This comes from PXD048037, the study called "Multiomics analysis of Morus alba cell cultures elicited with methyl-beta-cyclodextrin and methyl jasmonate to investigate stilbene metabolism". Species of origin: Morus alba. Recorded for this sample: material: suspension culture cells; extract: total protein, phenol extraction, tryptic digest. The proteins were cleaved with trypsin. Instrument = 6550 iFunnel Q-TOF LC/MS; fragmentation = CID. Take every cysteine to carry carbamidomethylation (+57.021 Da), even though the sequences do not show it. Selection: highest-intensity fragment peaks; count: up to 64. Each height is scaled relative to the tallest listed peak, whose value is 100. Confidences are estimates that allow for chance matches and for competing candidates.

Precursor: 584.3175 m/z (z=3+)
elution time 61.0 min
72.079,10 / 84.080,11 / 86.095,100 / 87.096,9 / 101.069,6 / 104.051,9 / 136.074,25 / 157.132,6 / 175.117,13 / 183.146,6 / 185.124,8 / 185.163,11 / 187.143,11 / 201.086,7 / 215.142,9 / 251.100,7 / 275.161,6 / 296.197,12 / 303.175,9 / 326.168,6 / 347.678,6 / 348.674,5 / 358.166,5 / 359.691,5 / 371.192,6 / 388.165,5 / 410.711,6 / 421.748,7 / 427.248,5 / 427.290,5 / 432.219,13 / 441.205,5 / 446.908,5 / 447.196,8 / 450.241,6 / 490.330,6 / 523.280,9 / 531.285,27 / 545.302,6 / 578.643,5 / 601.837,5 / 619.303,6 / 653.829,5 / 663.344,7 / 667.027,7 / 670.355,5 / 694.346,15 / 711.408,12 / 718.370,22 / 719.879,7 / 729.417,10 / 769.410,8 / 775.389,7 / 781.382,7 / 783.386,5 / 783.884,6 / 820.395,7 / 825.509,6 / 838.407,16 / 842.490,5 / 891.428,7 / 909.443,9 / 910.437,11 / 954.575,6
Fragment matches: 72.079 -> immonium V, 86.095 -> immonium L/I, 101.069 -> immonium Q, 136.074 -> immonium Y, 175.117 -> y(1), 187.143 -> a(2), 215.142 -> b(2), 251.100 -> internal SY, 296.197 -> b(3)-H2O, 303.175 -> y(2), 347.678 -> y(5)^2, 427.290 -> b(4), 432.219 -> y(3), 531.285 -> y(4), 578.643 -> prec-NH3^3, 653.829 -> y(13)-H2O^2, 694.346 -> y(5), 711.408 -> b(8)-H2O, 729.417 -> b(8), 781.382 -> y(6), 820.395 -> y(7)-H2O, 838.407 -> y(7), 842.490 -> b(9), 891.428 -> y(8)-H2O, 909.443 -> y(8)
Possible identities:
#1 ITVLGTSGLAGSYVEQR, very high
Formula: C76H127N21O26
Theoretical neutral mass: 1749.9261 Da
Precursor mass error: +2.6 ppm
Share of listed intensity explained: 56%
Protein match: Succinate dehydrogenase subunit 5 (L484_003374, W9QQ76)
Neutral mass: 1749.931 Da
Order not fixed by the main ion series: I1-T2, V3-L4, G5-G8